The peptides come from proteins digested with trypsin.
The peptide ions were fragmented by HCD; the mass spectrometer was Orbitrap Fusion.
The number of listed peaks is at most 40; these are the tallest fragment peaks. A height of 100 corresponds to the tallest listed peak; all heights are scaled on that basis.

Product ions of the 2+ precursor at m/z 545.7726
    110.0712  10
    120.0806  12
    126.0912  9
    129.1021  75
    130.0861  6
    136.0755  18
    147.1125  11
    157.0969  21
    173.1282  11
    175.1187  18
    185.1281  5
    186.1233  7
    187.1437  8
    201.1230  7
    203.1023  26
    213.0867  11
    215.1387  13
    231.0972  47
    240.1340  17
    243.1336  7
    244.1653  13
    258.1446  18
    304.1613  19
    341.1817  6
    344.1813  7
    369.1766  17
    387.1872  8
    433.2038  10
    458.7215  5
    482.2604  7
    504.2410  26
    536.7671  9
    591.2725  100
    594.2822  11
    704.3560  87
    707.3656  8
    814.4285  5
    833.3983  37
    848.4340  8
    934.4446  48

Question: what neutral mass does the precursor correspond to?
Taking the proton mass 1.00728 off the m/z and then multiplying by 2 gives 1089.531 Da.

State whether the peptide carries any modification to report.
No reportable modification.

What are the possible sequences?
- GVTELSAEER, probability 0.99

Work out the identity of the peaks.
129.1021 [a2], 157.0969 [b2], 173.1282 [internal VT-CO], 175.1187 [y1], 201.1230 [internal VT], 203.1023 [internal TE-CO], 213.0867 [internal TE-H2O], 215.1387 [internal EL-CO], 231.0972 [internal TE], 240.1340 [b3-H2O], 243.1336 [internal EL], 258.1446 [b3], 304.1613 [y2], 344.1813 [internal TEL], 369.1766 [b4-H2O], 387.1872 [b4], 433.2038 [y3], 458.7215 [y8-H2O^2], 482.2604 [b5-H2O], 504.2410 [y4], 536.7671 [precursor-H2O^2], 591.2725 [y5], 704.3560 [y6], 833.3983 [y7], 934.4446 [y8]